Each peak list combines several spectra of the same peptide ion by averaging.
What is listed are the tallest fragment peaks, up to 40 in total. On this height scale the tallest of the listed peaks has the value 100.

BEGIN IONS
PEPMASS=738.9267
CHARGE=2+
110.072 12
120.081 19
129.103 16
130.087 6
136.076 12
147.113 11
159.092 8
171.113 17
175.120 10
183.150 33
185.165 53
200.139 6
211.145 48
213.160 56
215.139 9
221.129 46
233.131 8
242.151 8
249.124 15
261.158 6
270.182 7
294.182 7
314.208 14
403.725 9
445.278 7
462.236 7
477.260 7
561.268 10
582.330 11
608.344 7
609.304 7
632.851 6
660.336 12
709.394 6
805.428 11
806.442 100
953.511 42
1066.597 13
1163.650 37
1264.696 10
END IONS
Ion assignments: 147.113 is y1 +K | 445.278 is y4 +AQV | 608.344 is y5 +Y | 709.394 is y6 +T | 806.442 is y7 +P | 403.725 is y7++ | 953.511 is y8 +F | 477.260 is y8++ | 1066.597 is y9 +L | 1163.650 is y10 +P | 582.330 is y10++ | 1264.696 is y11 +T | 632.851 is y11++ | 213.160 is b2 +VI | 314.208 is b3 +T | 129.103 is y1-H2O | 130.087 is y1-NH3 | 185.165 is a2 | 183.150 is int PL-CO | 211.145 is int PL | 215.139 is int IT | 261.158 is int LF | 462.236 is int YAQV | 561.268 is int PTYAQ | 660.336 is int PTYAQV | 120.081 is imm F | 136.076 is imm Y
What it could be: {"VITPLFPTYAQVK": "99%"}
Modifications: none
Theoretical neutral mass: 1475.8388 Da
Matched intensity: 78%
Residues the ladder does not order: V1-I2, A10-V12

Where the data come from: Source organism: Escherichia coli. Method used for fragmentation: HCD.